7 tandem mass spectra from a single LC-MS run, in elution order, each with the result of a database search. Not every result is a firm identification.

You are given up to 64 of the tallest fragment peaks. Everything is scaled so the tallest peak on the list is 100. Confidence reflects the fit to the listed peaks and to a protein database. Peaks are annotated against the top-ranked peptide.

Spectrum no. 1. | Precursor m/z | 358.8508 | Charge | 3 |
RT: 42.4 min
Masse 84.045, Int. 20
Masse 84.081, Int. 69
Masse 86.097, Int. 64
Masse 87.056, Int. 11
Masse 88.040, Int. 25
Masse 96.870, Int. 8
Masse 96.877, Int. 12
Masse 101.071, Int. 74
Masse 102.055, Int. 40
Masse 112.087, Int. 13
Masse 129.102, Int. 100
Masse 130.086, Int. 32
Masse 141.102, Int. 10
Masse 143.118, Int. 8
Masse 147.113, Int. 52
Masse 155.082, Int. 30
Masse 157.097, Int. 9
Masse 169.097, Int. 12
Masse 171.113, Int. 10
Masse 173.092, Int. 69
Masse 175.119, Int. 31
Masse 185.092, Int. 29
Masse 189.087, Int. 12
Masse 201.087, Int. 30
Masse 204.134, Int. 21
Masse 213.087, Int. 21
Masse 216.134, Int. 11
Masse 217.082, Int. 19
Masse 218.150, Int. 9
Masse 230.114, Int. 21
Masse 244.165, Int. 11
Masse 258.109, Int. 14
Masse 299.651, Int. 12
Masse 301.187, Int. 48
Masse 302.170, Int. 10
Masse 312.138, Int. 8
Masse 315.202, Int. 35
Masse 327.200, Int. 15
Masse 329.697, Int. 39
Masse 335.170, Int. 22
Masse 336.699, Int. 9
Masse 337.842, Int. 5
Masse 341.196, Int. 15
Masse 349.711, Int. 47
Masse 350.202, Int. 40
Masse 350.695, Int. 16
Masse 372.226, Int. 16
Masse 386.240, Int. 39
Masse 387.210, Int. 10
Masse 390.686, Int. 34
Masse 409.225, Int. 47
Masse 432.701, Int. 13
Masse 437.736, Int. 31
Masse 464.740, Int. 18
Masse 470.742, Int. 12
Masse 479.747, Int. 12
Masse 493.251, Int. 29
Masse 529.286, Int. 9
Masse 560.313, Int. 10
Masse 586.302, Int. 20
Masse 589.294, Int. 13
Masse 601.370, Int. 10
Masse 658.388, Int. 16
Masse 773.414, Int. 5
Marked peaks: none
Call: no confident match

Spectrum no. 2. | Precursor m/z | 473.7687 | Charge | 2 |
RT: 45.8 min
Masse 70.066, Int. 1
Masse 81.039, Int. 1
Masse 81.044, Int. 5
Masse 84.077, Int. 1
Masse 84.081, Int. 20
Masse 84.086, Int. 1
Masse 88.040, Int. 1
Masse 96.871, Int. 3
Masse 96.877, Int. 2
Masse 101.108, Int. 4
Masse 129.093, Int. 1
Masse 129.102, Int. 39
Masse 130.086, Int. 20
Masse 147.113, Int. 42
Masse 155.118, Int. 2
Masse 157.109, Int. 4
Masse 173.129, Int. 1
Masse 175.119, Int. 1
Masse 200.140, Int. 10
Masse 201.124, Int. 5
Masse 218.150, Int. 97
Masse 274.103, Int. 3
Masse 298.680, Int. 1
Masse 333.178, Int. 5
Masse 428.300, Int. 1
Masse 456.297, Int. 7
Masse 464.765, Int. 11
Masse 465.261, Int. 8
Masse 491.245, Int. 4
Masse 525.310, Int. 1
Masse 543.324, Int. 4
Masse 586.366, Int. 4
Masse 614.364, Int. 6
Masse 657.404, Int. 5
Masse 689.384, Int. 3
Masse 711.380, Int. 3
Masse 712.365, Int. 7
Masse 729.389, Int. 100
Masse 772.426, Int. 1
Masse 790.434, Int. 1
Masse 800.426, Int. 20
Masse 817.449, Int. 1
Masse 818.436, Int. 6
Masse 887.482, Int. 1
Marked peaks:
m/z 147.113: y1
m/z 218.150: y2
m/z 333.178: y3
m/z 491.245: y5
m/z 689.384: y7
m/z 790.434: y8
m/z 456.297: b4
m/z 543.324: b5
m/z 614.364: b6
m/z 729.389: b7
m/z 800.426: b8
m/z 129.102: y1-H2O
m/z 130.086: y1-NH3
m/z 200.140: y2-H2O
m/z 201.124: y2-NH3
m/z 772.426: y8-H2O
m/z 525.310: b5-H2O
m/z 298.680: b6-H2O(2+)
m/z 711.380: b7-H2O
m/z 712.365: b7-NH3
m/z 428.300: a4
m/z 586.366: a6
m/z 464.765: precursor-H2O(2+)
m/z 465.261: precursor-NH3(2+)
m/z 274.103: int SAD
m/z 84.081: Imm-K-NH3
m/z 88.040: Imm-D
m/z 101.108: Imm-K
Call: RTVVSADAK [firm, 99%]

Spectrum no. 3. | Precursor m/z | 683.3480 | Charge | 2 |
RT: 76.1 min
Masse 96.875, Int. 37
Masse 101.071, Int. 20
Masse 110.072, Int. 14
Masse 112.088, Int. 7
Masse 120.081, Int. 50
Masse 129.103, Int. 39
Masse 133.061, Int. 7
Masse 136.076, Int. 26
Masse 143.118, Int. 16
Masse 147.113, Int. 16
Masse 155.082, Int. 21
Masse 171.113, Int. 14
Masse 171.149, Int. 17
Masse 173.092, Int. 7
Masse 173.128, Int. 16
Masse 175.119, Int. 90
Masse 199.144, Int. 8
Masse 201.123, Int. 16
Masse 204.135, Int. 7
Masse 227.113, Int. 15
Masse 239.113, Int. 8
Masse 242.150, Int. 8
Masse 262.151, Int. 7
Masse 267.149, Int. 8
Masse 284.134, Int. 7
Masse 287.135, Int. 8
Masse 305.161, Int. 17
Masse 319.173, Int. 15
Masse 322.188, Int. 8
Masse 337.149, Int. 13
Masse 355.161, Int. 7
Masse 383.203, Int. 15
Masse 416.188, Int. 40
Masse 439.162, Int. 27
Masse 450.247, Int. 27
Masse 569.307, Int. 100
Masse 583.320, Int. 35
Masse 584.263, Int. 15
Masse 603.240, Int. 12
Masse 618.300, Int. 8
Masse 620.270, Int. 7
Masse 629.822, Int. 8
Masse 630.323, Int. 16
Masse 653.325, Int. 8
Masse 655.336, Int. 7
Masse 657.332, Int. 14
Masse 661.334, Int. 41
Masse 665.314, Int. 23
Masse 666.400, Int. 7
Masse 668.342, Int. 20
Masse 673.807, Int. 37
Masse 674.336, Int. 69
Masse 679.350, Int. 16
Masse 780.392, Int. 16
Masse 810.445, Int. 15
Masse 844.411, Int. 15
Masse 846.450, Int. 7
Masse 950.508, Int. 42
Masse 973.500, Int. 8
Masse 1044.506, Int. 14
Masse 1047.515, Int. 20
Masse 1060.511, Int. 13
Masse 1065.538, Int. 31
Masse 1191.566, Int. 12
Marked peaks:
m/z 175.119: y1
m/z 322.188: y2
m/z 679.350: y6
m/z 780.392: y7
m/z 950.508: y9
m/z 1065.538: y10
m/z 416.188: b3
m/z 1044.506: b10
m/z 1191.566: b11
m/z 305.161: y2-NH3
m/z 661.334: y6-H2O
m/z 1047.515: y10-H2O
m/z 284.134: b2-NH3
m/z 674.336: precursor-H2O(2+)
m/z 287.135: int TGQ
m/z 101.071: Imm-Q
m/z 112.088: Imm-R-NH3
m/z 120.081: Imm-F
Call: [Carbamidomethyl]-SRDGLTGQATFR [fair, 65%]

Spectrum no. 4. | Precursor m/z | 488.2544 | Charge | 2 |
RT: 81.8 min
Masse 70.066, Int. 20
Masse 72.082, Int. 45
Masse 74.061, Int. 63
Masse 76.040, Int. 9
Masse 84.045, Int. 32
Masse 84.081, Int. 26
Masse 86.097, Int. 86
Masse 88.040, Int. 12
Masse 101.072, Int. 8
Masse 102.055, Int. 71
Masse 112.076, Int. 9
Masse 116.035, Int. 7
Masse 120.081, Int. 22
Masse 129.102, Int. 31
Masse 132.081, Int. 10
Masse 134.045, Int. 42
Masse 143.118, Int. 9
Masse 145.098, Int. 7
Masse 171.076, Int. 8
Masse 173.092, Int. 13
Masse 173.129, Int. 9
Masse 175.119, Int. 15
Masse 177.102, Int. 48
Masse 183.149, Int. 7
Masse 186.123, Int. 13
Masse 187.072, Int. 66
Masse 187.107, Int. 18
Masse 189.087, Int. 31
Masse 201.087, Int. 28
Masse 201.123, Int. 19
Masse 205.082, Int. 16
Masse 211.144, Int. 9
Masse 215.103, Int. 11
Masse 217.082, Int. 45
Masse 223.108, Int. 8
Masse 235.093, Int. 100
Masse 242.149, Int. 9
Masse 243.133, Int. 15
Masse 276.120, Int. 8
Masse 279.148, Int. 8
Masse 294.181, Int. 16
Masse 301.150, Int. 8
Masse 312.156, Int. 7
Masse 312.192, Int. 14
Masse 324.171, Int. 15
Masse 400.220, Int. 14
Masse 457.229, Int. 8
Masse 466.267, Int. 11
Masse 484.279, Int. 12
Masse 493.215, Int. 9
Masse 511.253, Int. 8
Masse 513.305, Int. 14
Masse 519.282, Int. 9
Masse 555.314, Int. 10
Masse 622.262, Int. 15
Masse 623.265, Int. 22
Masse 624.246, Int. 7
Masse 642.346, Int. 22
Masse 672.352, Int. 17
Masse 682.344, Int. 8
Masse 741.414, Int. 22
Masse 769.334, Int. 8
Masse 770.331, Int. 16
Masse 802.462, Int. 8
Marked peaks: none
Call: unassigned

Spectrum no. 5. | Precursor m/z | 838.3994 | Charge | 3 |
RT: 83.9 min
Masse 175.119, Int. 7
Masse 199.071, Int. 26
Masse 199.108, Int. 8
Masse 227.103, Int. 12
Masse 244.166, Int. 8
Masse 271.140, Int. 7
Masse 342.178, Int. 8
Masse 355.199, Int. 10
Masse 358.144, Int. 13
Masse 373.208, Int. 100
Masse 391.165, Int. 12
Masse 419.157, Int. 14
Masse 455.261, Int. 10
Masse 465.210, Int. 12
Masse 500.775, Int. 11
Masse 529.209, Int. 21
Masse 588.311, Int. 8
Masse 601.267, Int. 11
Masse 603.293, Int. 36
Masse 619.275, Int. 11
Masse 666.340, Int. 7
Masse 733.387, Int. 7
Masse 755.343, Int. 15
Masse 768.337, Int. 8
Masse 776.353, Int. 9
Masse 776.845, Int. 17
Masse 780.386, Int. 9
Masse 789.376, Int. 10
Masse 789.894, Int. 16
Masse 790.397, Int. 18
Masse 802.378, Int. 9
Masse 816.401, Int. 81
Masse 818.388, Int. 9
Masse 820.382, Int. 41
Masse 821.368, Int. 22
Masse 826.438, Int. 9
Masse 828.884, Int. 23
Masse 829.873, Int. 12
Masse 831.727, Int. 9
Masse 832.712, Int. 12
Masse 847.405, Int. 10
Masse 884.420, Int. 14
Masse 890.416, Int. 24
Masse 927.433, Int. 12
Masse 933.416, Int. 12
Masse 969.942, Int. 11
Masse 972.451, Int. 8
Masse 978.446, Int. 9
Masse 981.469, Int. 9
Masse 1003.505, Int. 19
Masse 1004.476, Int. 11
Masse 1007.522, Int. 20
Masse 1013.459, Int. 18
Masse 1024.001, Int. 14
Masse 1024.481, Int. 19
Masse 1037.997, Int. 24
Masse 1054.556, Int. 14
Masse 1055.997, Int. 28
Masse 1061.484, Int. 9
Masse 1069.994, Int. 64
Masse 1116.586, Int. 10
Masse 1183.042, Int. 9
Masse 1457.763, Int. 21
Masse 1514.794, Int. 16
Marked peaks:
m/z 373.208: y3
m/z 789.894: y14(2+)
m/z 847.405: y15(2+)
m/z 978.446: y17(2+)
m/z 818.388: b7
m/z 933.416: b8
m/z 1061.484: b10
m/z 969.942: b17(2+)
m/z 1013.459: b18(2+)
m/z 1069.994: b19(2+)
m/z 1183.042: b21(2+)
m/z 355.199: y3-H2O
m/z 666.340: y11-H2O(2+)
m/z 790.397: a7
m/z 816.401: precursor-CH4SO(3+)
m/z 831.727: precursor-H2O(3+)
Call: RVQTAM[Oxidation]DDGATRQEAYESIPEK isolated at M+2 [good, 90%]

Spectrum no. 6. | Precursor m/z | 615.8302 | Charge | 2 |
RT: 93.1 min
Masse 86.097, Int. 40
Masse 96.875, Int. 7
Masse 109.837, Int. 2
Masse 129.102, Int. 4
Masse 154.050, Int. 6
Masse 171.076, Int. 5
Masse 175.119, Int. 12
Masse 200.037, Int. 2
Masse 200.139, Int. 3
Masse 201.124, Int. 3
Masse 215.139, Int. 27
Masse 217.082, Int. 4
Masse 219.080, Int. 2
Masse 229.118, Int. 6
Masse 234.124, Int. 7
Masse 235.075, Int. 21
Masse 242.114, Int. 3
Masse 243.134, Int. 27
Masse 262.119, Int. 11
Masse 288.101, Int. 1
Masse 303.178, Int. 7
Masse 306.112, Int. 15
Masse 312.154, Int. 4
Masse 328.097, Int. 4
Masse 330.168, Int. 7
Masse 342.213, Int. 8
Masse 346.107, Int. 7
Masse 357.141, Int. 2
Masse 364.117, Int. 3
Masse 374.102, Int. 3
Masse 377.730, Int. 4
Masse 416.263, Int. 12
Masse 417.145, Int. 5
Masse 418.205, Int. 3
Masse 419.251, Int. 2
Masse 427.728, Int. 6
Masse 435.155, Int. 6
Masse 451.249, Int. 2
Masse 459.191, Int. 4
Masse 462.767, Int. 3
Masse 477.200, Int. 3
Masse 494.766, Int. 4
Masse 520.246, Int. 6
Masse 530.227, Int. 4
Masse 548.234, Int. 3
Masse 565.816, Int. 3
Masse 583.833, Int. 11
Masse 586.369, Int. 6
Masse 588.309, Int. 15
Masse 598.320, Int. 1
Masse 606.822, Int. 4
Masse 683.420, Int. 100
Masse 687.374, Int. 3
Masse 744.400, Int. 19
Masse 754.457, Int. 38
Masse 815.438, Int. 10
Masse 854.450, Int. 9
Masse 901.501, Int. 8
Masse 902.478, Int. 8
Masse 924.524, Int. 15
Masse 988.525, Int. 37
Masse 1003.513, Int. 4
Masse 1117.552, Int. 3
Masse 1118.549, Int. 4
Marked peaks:
m/z 175.119: y1
m/z 303.178: y2
m/z 416.263: y3
m/z 586.369: y5
m/z 683.420: y6
m/z 342.213: y6(2+)
m/z 754.457: y7
m/z 377.730: y7(2+)
m/z 901.501: y8
m/z 451.249: y8(2+)
m/z 988.525: y9
m/z 494.766: y9(2+)
m/z 243.134: b2
m/z 330.168: b3
m/z 477.200: b4
m/z 548.234: b5
m/z 419.251: y8-CH4SO(2+)
m/z 924.524: y9-CH4SO
m/z 462.767: y9-CH4SO(2+)
m/z 312.154: b3-H2O
m/z 459.191: b4-H2O
m/z 530.227: b5-H2O
m/z 215.139: a2
m/z 520.246: a5
m/z 583.833: precursor-CH4SO(2+)
m/z 606.822: precursor-H2O(2+)
m/z 217.082: int ES
m/z 219.080: int M[Oxidation]A
m/z 235.075: int SM[Oxidation]
m/z 288.101: int SM[Oxidation]A-H2O
m/z 306.112: int SM[Oxidation]A
m/z 346.107: int ESM[Oxidation]-H2O
m/z 364.117: int ESM[Oxidation]
m/z 435.155: int ESM[Oxidation]A
m/z 86.097: Imm-L/I
Call: IESM[Oxidation]APGIIQR [firm, 99%]

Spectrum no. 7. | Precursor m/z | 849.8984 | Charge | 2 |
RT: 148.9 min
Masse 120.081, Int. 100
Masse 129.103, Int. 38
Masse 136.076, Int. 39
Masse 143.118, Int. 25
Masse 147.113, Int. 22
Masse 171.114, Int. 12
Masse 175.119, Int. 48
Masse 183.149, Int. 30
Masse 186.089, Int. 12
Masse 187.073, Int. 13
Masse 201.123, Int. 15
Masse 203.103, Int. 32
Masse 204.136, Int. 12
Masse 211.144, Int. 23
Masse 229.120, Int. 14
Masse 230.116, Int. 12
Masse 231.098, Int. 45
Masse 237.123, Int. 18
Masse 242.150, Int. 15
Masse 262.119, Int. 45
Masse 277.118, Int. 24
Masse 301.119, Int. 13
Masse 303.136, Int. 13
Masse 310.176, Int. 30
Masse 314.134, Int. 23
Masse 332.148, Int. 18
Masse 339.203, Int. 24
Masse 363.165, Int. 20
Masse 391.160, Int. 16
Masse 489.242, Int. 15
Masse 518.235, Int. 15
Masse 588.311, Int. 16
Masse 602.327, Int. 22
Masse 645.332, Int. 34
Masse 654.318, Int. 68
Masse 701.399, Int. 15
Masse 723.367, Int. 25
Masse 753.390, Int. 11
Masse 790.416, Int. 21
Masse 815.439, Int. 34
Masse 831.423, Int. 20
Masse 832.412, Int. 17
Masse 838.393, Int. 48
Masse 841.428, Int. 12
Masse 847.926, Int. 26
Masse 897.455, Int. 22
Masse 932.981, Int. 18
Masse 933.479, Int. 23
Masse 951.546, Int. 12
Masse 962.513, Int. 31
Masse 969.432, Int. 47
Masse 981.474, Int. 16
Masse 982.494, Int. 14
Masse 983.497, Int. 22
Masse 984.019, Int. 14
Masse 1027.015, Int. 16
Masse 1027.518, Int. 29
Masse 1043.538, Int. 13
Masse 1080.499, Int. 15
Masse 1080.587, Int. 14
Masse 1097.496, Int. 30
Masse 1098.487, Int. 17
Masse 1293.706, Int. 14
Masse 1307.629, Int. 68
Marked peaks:
m/z 147.113: y1
m/z 310.176: y2
m/z 723.367: y6
m/z 838.393: y7
m/z 969.432: y8
m/z 1097.496: y9
m/z 1307.629: y11
m/z 654.318: y11(2+)
m/z 262.119: b3
m/z 391.160: b4
m/z 129.103: y1-H2O
m/z 363.165: a4
m/z 339.203: int PIQ
m/z 120.081: Imm-F
m/z 136.076: Imm-Y
Call: GGFEPIQMN[Deamidated]GQEVYK isolated at M+1 [tentative, 45%]

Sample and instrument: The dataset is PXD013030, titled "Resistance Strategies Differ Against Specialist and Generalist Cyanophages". Peptides were generated by digestion with trypsin. The instrument was Q Exactive, and the fragmentation method was HCD.